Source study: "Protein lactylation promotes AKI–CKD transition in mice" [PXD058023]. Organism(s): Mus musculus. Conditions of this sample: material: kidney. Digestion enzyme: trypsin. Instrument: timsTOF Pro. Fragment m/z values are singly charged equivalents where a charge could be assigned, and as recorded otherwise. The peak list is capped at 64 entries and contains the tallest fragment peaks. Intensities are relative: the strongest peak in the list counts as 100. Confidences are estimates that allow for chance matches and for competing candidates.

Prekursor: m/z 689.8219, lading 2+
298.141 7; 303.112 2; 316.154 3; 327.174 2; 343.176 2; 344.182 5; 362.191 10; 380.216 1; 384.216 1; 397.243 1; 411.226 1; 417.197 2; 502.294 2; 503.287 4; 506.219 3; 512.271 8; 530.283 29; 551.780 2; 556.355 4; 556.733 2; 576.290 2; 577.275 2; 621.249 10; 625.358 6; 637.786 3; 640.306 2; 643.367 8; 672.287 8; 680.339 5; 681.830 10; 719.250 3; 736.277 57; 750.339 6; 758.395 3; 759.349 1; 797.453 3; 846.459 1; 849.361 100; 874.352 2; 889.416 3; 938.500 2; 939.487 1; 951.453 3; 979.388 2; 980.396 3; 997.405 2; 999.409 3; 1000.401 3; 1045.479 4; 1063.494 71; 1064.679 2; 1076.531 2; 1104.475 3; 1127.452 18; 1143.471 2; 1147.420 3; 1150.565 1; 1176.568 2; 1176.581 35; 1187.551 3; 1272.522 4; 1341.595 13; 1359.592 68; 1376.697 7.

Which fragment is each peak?
506.219 y4
621.249 y5 +D
736.277 y6 +D
849.361 y7 +L
1063.494 y8 +K[+86.0368]
1176.581 y9 +I
316.154 b3 +DSI
530.283 b4 +K[+86.0368]
643.367 b5 +L
758.395 b6 +D
719.250 y6-NH3
1045.479 y8-H2O
298.141 b3-H2O
512.271 b4-H2O
625.358 b5-H2O

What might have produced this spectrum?
DSIK[+86.0368]LDDDSER - probable, 90%

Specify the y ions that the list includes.
y4, y5, y6, y7, y8 and y9.

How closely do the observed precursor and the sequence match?
The mass error is +2.4 ppm, as the calculated m/z is 689.8203.

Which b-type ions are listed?
b3, b4, b5 and b6.